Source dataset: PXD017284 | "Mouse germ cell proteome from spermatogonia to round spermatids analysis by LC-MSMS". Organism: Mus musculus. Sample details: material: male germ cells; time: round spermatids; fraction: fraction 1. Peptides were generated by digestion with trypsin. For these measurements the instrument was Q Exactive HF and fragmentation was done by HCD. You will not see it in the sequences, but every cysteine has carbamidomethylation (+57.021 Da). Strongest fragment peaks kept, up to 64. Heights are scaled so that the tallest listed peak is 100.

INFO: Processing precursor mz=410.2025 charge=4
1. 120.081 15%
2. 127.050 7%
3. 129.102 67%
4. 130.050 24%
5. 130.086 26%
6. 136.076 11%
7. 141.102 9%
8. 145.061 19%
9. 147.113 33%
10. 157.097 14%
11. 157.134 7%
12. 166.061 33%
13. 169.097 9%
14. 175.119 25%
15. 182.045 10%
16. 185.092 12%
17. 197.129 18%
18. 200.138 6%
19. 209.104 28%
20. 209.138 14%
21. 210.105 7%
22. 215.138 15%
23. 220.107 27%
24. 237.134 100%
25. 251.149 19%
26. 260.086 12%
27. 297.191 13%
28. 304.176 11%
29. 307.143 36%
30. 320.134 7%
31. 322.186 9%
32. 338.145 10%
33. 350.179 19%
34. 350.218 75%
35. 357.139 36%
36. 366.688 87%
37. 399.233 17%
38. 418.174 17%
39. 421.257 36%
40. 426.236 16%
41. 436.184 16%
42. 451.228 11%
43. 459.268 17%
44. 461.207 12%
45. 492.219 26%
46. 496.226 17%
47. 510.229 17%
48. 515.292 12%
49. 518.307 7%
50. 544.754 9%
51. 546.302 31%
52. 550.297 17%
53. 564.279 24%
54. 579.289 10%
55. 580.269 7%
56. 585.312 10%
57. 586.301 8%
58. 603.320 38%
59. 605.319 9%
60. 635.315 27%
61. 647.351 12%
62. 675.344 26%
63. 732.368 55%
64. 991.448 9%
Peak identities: 147.113 y1; 307.143 y2; 436.184 y3; 564.279 y4; 635.315 y5; 732.368 y6; 366.688 y6^2; 991.448 y9; 496.226 y9^2; 544.754 y10^2; 237.134 b2; 350.218 b3; 421.257 b4; 550.297 b5; 647.351 b6; 129.102 y1-18; 130.086 y1-17; 418.174 y3-18; 209.138 a2; 127.050 int(SG-18); 141.102 int(PA-28); 145.061 int(SG); 157.097 int(PS-28); 169.097 int(PA); 185.092 int(PS); 200.138 int(AK); 251.149 int(HL); 260.086 int(SGD); 297.191 int(PAK); 322.186 int(HLA); 357.139 int(PSGD); 426.236 int(PAKE); 451.228 int(HLAE)
Top candidate: VHLAEPSGDPAKECK 99%
Modified residues: only the fixed ones; Molecular formula: C69H112N20O24S; Theoretical neutral mass: 1636.7879 Da; Bonds covered: 11 of 14; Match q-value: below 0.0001; From protein: 14 kDa phosphohistidine phosphatase (Phpt1, Q9DAK9); Measured neutral mass: 1636.781 Da